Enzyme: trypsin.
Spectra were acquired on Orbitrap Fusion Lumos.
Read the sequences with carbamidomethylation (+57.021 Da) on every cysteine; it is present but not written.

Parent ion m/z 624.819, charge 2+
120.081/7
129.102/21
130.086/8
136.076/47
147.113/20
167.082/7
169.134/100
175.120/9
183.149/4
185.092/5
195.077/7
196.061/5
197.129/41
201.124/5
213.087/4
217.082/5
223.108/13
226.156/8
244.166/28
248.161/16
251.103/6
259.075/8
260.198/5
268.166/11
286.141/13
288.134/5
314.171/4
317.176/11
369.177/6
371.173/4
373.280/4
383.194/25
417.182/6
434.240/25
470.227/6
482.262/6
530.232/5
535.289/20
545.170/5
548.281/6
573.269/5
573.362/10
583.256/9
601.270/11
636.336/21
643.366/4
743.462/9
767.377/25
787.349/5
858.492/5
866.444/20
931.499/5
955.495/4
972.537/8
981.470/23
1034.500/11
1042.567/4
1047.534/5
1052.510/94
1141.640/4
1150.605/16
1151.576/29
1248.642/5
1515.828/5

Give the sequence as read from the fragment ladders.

From precursor m/z 624.819 and charge 2+, the neutral mass comes to 1247.623 Da.

y ladder, read from the C-terminal end, beginning with water plus a proton (19.018):
y1 147.113: +128.095 = K
y2 248.161: +101.048 = T
y3 434.240: +186.079 = W
y4 535.289: +101.049 = T
y5 636.336: +101.047 = T
y6 767.377: +131.041 = M
y7 866.444: +99.067 = V
y8 981.470: +115.026 = D
y9 1052.510: +71.040 = A
y10 1151.576: +99.066 = V
MH+ minus the last y ion: 97.05 = P

Here is the b series, read from the N-terminus and starting from a proton (1.007):
b2 197.129: +196.122 = possibly P + V (order not shown)
b3 268.166: +71.037 = A
b4 383.194: +115.028 = D
b5 482.262: +99.068 = V

Result: PVADVMTTWTK, 1247.622 Da (calculated).

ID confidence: 99%
Assigned peaks: 129.102 -> y_1-H2O, 130.086 -> y_1-NH3, 147.113 -> y_1, 169.134 -> a_2, 197.129 -> b_2, 248.161 -> y_2, 268.166 -> b_3, 286.141 -> internal VAD, 288.134 -> internal TW, 383.194 -> b_4, 417.182 -> internal ADVM, 434.240 -> y_3, 482.262 -> b_5, 535.289 -> y_4, 636.336 -> y_5, 767.377 -> y_6, 866.444 -> y_7, 981.470 -> y_8, 1034.500 -> y_9-H2O, 1052.510 -> y_9, 1151.576 -> y_10